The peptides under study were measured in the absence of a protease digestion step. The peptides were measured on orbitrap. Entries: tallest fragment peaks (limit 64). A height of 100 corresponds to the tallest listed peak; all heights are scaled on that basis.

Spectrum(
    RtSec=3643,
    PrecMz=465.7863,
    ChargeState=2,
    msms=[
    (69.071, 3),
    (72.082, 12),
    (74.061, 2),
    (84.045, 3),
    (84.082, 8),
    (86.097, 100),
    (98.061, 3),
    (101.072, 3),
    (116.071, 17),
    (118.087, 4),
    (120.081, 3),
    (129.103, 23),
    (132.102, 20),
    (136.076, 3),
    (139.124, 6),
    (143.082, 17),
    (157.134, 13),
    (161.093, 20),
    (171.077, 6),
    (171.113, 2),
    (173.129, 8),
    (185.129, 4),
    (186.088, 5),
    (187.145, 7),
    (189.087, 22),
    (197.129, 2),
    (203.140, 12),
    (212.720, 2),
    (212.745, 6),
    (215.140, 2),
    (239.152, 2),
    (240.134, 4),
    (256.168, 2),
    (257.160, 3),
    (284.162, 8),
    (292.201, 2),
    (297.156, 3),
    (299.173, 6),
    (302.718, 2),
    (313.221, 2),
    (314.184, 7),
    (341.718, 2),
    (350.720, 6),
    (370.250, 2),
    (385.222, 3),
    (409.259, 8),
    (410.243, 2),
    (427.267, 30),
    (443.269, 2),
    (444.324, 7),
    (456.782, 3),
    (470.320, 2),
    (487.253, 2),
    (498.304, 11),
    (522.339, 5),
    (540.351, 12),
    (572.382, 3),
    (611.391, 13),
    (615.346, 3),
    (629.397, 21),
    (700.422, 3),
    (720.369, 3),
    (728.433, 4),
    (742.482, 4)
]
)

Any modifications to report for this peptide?
No.

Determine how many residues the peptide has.
Residues: 9.

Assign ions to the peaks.
y1+ +L at 132.102; y2+ +A at 203.140; y4+ +KI at 444.324; y5+ +Q at 572.382; y6+ +G at 629.397; y7+ +I at 742.482; b2+ +ST at 189.087; b5+ +IGQ at 487.253; b6+ +K at 615.346; b7+ +I at 728.433; y2-H2O+ at 185.129; b2-H2O+ at 171.077; b3-H2O+ at 284.162; b6-H2O++ at 299.173; a2+ at 161.093; precursor-H2O++ at 456.782; int IG at 171.113; int GQ at 186.088; int TI-CO at 187.145; int TI-H2O at 197.129; int TI at 215.140; int QK at 257.160; int GQK at 314.184; int IGQK at 427.267; immonium T at 74.061; immonium Q-NH3 at 84.045; immonium K-NH3 at 84.082; immonium L/I at 86.097; immonium Q at 101.072

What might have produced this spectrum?
STIGQKIAL (0.99)

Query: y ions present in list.
y1, y2, y4, y5, y6 and y7.